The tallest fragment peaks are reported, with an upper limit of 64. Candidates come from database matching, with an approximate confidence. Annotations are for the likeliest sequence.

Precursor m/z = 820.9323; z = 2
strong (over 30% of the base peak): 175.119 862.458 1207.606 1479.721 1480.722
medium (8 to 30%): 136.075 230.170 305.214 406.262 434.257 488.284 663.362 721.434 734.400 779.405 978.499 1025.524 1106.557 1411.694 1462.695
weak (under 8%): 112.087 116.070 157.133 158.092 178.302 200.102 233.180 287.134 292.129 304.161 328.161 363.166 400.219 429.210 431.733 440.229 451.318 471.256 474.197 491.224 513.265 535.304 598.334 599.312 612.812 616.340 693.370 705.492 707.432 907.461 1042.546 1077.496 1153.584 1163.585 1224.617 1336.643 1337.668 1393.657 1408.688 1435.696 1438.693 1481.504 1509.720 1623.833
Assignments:
112.087,imm. R-NH3
136.075,imm. Y
158.092,y1-NH3
175.119,y1
200.102,int. QA
287.134,y2-NH3
292.129,int. QY
304.161,y2
305.214,tag ion
328.161,int. QAQ
363.166,int. AQY
400.219,y3-NH3
406.262,a1
429.210,int. TQAQ
434.257,b1
471.256,y4-NH3
488.284,y4
491.224,int. QAQY
535.304,b2
598.334,y5-H2O
599.312,y5-NH3
616.340,y5
663.362,b3
734.400,b4
779.405,y6
862.458,b5
907.461,y7
978.499,y8
1025.524,b6
1106.557,y9
1153.584,b7
1207.606,y10
1224.617,b8
Call: [TMTpro]-ETQAQYQALER
Probability: 99%
Runners-up: none
Modifications: a TMTpro tag on the N-terminus; Calculated mass: 1639.8490 Da; Backbone bonds with an ion: 10 of 10; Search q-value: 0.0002; Protein: Neurabin-2 (Ppp1r9b, Q6R891); Location: 743-753; Precursor neutral mass: 1639.850 Da; Order not fixed by the main ion series: none

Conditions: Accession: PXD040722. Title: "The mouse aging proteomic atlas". The sample analysed here came from Mus musculus. Experimental condition: strain: C57BL/6J; genotype: wild type; mixed in run: ages 6, 15, 24 and 30 months. Enzyme used for proteolysis: trypsin. The measurements were made on Orbitrap Fusion Lumos.